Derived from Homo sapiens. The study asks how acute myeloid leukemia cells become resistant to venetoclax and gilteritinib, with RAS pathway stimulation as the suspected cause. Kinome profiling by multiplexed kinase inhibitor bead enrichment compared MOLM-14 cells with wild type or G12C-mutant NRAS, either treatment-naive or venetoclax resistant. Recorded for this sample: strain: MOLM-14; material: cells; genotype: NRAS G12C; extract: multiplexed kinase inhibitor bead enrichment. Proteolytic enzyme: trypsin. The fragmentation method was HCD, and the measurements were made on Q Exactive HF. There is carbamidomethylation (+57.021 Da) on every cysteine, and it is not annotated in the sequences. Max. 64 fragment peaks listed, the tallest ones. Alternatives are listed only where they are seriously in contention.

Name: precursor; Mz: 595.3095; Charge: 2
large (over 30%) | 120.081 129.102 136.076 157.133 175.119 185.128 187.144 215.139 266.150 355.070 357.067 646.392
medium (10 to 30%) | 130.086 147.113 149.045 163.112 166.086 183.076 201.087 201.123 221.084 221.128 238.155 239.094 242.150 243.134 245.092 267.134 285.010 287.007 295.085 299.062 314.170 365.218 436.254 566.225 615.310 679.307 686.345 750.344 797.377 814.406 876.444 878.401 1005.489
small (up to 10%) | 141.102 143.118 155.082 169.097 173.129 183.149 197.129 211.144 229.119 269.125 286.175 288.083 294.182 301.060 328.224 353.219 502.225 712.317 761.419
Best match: ALEDDPLAAFK [secure]
Molecular formula: C54H84N12O18; Calculated monoisotopic mass: 1188.6027 Da; Mass error: +1.5 ppm; Matched intensity: 33%; Backbone bonds with an ion: 8 of 10; Measured neutral mass: 1188.604 Da; Termini: one end was not made by the enzyme
What each peak is: 147.113: y1, 294.182: y2, 365.218: y3, 436.254: y4, 646.392: y6, 761.419: y7, 876.444: y8, 1005.489: y9, 185.128: b2, 314.170: b3, 129.102: y1-18, 130.086: y1-17, 157.133: a2, 286.175: a3, 353.219: int(PLAA), 120.081: Imm-F